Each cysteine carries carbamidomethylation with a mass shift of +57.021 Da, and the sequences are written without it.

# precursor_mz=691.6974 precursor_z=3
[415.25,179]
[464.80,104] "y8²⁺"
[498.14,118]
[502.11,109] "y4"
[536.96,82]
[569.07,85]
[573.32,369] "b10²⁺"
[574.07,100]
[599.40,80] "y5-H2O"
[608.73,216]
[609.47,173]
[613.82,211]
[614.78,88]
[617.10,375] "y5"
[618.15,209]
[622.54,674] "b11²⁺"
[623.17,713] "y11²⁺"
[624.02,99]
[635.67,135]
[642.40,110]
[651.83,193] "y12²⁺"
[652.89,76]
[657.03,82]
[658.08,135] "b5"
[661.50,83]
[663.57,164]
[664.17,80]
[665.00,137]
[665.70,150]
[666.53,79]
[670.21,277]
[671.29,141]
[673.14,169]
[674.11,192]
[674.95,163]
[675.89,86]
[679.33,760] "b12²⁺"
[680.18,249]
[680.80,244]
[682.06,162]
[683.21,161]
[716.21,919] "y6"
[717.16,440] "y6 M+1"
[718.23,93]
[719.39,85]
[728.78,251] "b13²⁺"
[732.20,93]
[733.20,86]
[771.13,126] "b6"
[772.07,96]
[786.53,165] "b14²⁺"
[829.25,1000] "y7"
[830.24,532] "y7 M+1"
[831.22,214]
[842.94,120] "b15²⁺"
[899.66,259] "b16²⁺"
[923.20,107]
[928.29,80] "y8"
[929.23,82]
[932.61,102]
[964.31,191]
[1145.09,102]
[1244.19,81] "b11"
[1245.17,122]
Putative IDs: {"LDDKWIGDSDVIVDLLEK": "very strong, 99%"}
Modified residues: none
Molecular formula: C93H149N21O32
Theoretical neutral mass: 2072.0678 Da
Explained intensity: 56%
Backbone bonds with an ion: 10 of 17
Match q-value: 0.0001
Observed mass: 2072.070 Da
Order not shown by the fragments: L1-W5, D8-D10, E17-K18

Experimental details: Cleaved with trypsin. Peptides were fragmented with CID. Fragment m/z values are accurate only to about 0.5.